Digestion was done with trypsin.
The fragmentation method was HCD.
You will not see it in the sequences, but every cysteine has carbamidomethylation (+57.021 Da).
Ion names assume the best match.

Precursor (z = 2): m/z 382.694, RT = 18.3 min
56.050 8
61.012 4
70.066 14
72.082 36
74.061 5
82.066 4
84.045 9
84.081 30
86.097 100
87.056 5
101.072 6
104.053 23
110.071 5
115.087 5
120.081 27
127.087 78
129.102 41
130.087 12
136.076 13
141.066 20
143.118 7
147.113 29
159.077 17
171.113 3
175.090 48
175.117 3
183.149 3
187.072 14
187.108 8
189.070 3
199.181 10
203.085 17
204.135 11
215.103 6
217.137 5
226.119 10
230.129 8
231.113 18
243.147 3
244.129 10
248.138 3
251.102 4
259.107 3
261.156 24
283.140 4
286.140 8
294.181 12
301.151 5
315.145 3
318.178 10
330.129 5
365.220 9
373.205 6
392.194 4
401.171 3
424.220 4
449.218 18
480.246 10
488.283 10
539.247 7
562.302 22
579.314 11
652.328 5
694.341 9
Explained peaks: y1 +K = 147.11; y2 +N = 261.16; y3 +M = 392.19; y4 +G = 449.22; y5 +L = 562.30; b2 +AM = 203.09; y1-H2O = 129.10; y1-NH3 = 130.09; y2-H2O = 243.15; y2-NH3 = 244.13; a2 = 175.09; imm K-NH3 = 84.08; imm L/I = 86.10; imm N = 87.06; imm M = 104.05
Best candidate: AMLGMNK (confident)
PTMs: none
Matched intensity: 44%
Cleavages seen: 5 of 6
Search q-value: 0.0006
Neutral mass: 763.373 Da
Order not fixed by the main ion series: A1-M2